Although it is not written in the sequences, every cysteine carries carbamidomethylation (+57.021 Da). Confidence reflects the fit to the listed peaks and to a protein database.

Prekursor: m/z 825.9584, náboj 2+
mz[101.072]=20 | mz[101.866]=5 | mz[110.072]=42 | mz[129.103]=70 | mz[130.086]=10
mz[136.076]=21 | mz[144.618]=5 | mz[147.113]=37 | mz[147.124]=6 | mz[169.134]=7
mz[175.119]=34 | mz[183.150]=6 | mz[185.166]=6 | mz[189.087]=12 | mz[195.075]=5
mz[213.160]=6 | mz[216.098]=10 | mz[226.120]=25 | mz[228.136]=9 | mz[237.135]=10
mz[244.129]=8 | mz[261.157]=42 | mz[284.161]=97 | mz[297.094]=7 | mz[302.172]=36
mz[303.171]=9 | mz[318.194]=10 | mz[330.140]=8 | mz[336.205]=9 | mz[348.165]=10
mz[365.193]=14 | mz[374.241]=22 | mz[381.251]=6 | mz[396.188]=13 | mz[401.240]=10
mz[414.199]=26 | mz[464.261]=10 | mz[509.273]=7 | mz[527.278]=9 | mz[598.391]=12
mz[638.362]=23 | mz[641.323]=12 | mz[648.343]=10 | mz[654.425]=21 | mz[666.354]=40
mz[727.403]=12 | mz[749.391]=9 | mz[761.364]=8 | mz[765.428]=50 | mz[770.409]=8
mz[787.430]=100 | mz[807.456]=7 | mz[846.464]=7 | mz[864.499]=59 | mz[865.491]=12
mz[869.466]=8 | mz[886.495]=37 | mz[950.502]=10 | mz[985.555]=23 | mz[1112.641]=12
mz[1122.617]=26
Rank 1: STIVQHVVPTSQLNK 99%
Modified residues: none
Chemical formula: C72H123N21O23
Calculated monoisotopic mass: 1649.9101 Da
Precursor mass error: -4.7 ppm
Share of listed intensity explained: 75%
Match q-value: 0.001
Source protein: Tctex-1 (NCU03882, V5IN83)
Protein's organism: Neurospora crassa
Observed mass: 1649.902 Da
Residues whose order the peaks leave open: S1-T2, P9-Q12
Ion assignments: immonium Q 101.072 | immonium H 110.072 | y1-H2O 129.103 | y1-NH3 130.086 | y1 147.113 | internal IV-CO 185.166 | b2 189.087 | internal IV 213.160 | internal SQ 216.098 | internal VQ 228.136 | internal HV 237.135 | y2-NH3 244.129 | y2 261.157 | b3-H2O 284.161 | b3 302.172 | internal HVV 336.205 | internal VQH 365.193 | y3 374.241 | b4 401.240 | internal PTSQ 414.199 | internal VQHV 464.261 | a6 638.362 | internal PTSQLN 641.323 | b6-H2O 648.343 | b6 666.354 | b7 765.428 | y7-NH3 770.409 | y7 787.430 | b8 864.499 | y8-NH3 869.466 | y8 886.495 | y9 985.555 | y10 1122.617

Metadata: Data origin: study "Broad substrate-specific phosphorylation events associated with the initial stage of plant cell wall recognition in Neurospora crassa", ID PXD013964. The sample was obtained from Neurospora crassa. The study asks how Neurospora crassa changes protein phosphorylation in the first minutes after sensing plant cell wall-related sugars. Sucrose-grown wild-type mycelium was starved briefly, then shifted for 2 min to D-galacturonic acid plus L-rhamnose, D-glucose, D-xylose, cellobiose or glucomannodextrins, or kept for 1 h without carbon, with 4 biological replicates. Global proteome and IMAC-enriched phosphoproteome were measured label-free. Conditions of this sample: strain: FGSC 2489; genotype: wild type; medium: Vogel's salts, pre-grown on 2% sucrose; treatment: D-xylose; dose: 2 mM; time: 2 minute. Proteins were subjected to digestion with trypsin. The measurements were made on Q Exactive.